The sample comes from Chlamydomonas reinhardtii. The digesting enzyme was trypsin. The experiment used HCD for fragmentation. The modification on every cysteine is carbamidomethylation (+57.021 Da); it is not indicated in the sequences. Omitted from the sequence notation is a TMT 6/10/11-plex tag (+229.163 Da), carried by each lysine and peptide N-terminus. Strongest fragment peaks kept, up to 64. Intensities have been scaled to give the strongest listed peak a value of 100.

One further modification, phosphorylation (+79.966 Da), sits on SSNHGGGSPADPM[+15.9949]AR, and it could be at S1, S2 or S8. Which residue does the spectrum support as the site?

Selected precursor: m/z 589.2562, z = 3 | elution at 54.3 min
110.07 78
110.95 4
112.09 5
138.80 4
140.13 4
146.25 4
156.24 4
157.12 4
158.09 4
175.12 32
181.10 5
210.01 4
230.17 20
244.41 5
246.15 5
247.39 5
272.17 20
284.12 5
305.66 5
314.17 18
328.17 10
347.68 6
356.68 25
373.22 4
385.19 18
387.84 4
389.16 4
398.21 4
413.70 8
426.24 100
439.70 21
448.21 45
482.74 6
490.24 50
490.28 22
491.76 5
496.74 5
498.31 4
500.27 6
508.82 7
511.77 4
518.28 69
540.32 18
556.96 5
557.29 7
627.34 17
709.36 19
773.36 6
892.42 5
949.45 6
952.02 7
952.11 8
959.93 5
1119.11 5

The answer is S8, corresponding to SSNHGGGS[+79.9663]PADPM[+15.9949]AR. Placement on S8 fits b5 2+ at 356.68, b6 2+ at 385.19 and b3 at 518.28; placement on S2 does not. The observation of b5 2+ at 356.68, b6 2+ at 385.19 and b3 at 518.28 is consistent with S8 and inconsistent with S1.

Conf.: 0.99
Labelled peaks:
| m/z | ion |
|---|---|
| 175.12 | y1 |
| 246.15 | y2 |
| 490.24 | y4 |
| 773.36 | y7 |
| 518.28 | b3 |
| 328.17 | b4 2+ |
| 356.68 | b5 2+ |
| 385.19 | b6 2+ |
| 413.70 | b7 2+ |
| 158.09 | y1-NH3 |
| 426.24 | y4-CH4SO |
| 709.36 | y7-CH4SO |
| 500.27 | b3-H2O |
| 347.68 | b5-H2O 2+ |
| 448.21 | b8-H3PO4 2+ |
| 496.74 | b9-H3PO4 2+ |
| 490.28 | a3 |
| 284.12 | internal PAD |
| 110.07 | immonium H |
| 112.09 | immonium R-NH3 |
| 230.17 | tag ion |